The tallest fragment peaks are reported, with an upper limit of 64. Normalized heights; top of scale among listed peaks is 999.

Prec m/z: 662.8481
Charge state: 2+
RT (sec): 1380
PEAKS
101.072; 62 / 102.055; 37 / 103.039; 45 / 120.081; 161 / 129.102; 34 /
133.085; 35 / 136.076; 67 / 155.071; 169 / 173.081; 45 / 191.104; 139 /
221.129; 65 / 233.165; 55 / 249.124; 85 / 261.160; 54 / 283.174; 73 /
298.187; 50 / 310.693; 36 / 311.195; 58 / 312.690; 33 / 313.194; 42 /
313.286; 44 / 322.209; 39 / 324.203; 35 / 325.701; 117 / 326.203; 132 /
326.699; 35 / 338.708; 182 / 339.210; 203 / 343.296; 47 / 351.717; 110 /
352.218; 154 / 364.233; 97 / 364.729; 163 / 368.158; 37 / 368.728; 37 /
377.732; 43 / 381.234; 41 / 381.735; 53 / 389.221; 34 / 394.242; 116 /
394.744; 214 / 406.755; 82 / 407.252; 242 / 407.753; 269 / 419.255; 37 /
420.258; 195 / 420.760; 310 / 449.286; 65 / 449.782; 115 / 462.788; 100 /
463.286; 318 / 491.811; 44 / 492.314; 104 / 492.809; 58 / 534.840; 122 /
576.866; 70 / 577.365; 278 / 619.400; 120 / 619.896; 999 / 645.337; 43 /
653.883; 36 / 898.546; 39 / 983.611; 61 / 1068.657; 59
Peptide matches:
  LFQQQQLTFTA	tentative, 50%
Neutral mass: 1323.682 Da
Peak assignments: [(120.08, "Imm-F"), (191.10, "y2"), (101.07, "Imm-Q"), (233.17, "a2"), (261.16, "b2"), (645.34, "b5"), (389.22, "b3")]

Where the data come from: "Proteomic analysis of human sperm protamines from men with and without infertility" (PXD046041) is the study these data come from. The sample analysed here came from Homo sapiens. The sample was digested using trypsin. The measurements were made on Orbitrap Fusion Lumos.